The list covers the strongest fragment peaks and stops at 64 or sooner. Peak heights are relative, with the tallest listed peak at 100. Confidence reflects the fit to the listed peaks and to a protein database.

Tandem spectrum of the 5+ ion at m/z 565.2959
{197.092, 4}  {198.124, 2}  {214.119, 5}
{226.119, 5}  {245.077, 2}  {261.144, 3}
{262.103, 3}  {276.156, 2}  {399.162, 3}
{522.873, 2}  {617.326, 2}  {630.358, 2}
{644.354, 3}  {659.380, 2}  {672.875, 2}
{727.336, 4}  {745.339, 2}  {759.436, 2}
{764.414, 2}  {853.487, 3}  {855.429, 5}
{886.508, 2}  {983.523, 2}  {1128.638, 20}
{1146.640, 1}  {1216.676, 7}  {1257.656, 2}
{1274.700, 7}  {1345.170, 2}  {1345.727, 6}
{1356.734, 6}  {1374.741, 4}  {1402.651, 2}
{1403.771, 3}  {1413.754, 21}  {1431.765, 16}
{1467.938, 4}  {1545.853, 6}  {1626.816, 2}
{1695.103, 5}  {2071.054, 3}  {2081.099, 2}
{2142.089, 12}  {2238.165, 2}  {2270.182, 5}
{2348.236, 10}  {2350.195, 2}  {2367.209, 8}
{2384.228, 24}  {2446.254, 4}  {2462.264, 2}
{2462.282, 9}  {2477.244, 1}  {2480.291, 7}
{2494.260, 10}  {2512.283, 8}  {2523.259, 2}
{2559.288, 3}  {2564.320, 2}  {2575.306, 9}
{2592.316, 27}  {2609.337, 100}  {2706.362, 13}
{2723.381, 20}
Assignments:
| m/z | ion |
|---|---|
| 262.103 | y_2 +NE |
| 399.162 | y_3 +H |
| 727.336 | y_6 +AKE |
| 855.429 | y_7 +K |
| 983.523 | y_8 +K |
| 1402.651 | y_11 +MC[Carbamidomethyl]Q |
| 2071.054 | y_17 |
| 2142.089 | y_18 +A |
| 2270.182 | y_19 +K |
| 2384.228 | y_20 +N |
| 2512.283 | y_21 +Q |
| 2609.337 | y_22 +P |
| 2723.381 | y_23 +N |
| 214.119 | b_2 +VN |
| 245.077 | y_2-NH3 |
| 2367.209 | y_20-NH3 |
| 2494.260 | y_21-H2O |
| 2592.316 | y_22-NH3 |
| 2706.362 | y_23-NH3 |
| 197.092 | b_2-NH3 |
| 1403.771 | b_13-NH3 |
| 198.124 | internal-PQ-CO |
| 226.119 | internal-PQ |
Proposed peptide: VNPQNKAARLQISMC[Carbamidomethyl]QKKAKEHNE
Certainty: 99%
Mass error: -0.3 ppm
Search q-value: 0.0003
Species: Homo sapiens
Neutral mass: 2821.443 Da

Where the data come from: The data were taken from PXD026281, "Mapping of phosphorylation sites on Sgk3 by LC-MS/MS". Sample organism: Homo sapiens. Recorded for this sample: strain: HEK 293T cells (expression host); material: purified recombinant Sgk3 protein; extract: GluC digest. Peptides were generated by digestion with Glu-C. Acquisition was done on Q Exactive. Processing: isotope clusters collapsed and converted to charge 1; other peaks left as measured.